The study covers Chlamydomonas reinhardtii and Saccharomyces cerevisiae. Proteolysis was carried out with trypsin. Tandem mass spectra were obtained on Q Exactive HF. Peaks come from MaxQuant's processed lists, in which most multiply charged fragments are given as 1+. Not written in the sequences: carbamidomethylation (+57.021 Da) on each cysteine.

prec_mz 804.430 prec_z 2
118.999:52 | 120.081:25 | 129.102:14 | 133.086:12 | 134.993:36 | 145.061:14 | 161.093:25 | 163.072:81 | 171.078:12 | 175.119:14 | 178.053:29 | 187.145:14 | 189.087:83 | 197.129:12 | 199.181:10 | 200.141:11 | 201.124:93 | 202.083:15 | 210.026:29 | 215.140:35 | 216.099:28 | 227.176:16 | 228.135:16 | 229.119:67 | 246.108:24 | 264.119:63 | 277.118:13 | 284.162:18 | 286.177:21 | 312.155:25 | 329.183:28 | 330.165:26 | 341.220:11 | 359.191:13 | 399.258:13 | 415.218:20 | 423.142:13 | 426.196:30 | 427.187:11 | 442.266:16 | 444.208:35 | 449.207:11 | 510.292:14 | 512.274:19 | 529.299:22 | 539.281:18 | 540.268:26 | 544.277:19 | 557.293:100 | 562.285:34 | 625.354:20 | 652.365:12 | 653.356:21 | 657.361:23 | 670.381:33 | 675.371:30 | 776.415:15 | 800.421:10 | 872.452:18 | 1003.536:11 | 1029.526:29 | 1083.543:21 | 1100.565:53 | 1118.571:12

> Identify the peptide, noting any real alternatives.
DLTNLLFETALLTSG
Probability correct: 99%
Other possibilities: none

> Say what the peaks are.
120.081 = immonium F | 145.061 = y2-H2O | 161.093 = internal TS-CO | 163.072 = y2 | 171.078 = internal TS-H2O | 187.145 = internal LT-CO | 189.087 = internal TS | 197.129 = internal LT-H2O | 199.181 = internal LL-CO | 200.141 = internal NL-CO | 201.124 = a2 | 215.140 = internal LT | 216.099 = internal TN | 227.176 = internal LL | 228.135 = internal NL | 229.119 = b2 | 246.108 = y3-H2O | 264.119 = y3 | 277.118 = internal FE | 286.177 = internal TAL | 312.155 = b3-H2O | 329.183 = internal LTN | 330.165 = b3 | 341.220 = internal NLL | 359.191 = y4-H2O | 399.258 = internal TALL | 415.218 = internal ETAL | 426.196 = b4-H2O | 427.187 = b4-NH3 | 442.266 = internal LTNL | 444.208 = b4 | 449.207 = internal FETA | 529.299 = a5 | 539.281 = b5-H2O | 540.268 = b5-NH3 | 557.293 = b5 | 652.365 = b6-H2O | 653.356 = b6-NH3 | 670.381 = b6 | 800.421 = b7-NH3 | 1029.526 = b9-H2O | 1100.565 = b10-H2O | 1118.571 = b10

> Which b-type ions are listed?
b2, b3, b4, b5, b6 and b10.

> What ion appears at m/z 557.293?
That's b5 at m/z 557.293, in other words the first 5 residues (DLTNL), charge 1+.

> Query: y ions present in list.
y2 and y3.